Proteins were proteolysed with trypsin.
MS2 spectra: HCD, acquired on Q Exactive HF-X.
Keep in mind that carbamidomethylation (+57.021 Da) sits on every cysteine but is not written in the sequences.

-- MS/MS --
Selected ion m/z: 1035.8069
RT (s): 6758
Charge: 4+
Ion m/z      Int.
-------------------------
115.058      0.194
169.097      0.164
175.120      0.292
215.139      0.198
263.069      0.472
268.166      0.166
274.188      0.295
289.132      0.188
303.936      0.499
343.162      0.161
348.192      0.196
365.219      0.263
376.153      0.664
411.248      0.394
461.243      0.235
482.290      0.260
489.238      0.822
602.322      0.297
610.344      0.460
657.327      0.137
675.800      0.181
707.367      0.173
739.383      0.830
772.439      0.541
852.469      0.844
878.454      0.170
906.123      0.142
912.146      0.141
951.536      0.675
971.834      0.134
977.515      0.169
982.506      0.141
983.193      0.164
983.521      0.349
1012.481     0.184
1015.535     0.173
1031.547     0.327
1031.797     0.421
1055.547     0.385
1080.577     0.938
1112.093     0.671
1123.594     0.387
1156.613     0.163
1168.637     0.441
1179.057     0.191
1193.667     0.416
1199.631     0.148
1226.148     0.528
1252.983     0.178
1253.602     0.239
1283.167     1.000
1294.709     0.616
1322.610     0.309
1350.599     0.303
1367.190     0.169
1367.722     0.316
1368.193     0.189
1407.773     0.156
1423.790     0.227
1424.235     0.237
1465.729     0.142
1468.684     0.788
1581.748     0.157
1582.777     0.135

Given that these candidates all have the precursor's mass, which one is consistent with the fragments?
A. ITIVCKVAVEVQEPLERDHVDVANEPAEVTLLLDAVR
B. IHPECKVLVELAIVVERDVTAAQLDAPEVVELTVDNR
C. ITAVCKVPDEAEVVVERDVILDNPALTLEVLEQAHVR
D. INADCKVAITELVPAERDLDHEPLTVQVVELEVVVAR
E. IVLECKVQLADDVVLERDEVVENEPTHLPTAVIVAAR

Option C: ITAVCKVPDEAEVVVERDVILDNPALTLEVLEQAHVR. b and y ions matched: 3 for A, 3 for B, 24 for C, 1 for D and 2 for E.

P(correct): 0.99
Annotation: 1283.167 is b23²⁺ | 1080.577 is y9 | 852.469 is y7 | 739.383 is y6 | 951.536 is y8 | 1112.093 is b20²⁺ | 1294.709 is y11 | 772.439 is b7 | 1226.148 is b22²⁺ | 610.344 is y5 | 1168.637 is b21²⁺ | 1031.797 is precursor-NH3⁴⁺ M+1 | 1193.667 is y10 | 411.248 is y3 | 1123.594 is y30³⁺ | 1055.547 is b19²⁺ | 983.521 is b27³⁺ M+1 | 1031.547 is precursor-NH3⁴⁺ | 602.322 is y16³⁺ | 274.188 is y2 | 175.120 is y1 | 482.290 is y4 | 215.139 is b2 | 289.132 is internal-CK | 1367.190 is b25²⁺ | 268.166 is b3-H2O | 169.097 is internal-PA | 983.193 is b27³⁺ | 1156.613 is y31³⁺ | 343.162 is internal-LDN | 657.327 is b12²⁺